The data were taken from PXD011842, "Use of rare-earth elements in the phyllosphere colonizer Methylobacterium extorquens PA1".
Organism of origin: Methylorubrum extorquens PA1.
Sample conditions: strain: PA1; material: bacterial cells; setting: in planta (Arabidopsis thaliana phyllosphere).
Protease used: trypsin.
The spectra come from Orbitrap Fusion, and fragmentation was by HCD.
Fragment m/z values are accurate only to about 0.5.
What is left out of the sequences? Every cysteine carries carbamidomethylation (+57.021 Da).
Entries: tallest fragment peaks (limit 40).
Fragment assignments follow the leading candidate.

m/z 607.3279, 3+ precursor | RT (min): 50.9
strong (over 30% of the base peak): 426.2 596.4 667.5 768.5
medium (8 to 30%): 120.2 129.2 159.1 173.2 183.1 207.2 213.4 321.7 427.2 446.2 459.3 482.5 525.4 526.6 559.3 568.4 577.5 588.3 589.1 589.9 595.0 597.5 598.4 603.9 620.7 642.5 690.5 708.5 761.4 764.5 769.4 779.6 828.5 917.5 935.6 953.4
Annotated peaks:
y4: 426.2
y5 +V: 525.4
y6 +A: 596.4
y7 +A: 667.5
y8 +T: 768.5
b7: 708.5
b8 +A: 779.6
b10 +SS: 953.4
b12^2 +VT: 577.5
b7-18: 690.5
b12-18^2: 568.4
b13-18^2: 603.9
y4 13C: 427.2
y6 13C: 597.5
y8 13C: 769.4
Best match: ETGVHLAASSVTAAVPGPR (confidence 90%)
Theoretical neutral mass: 1818.9588 Da
Share of listed intensity explained: 54%
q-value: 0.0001
Order not fixed by the main ion series: E1-A7, P16-R19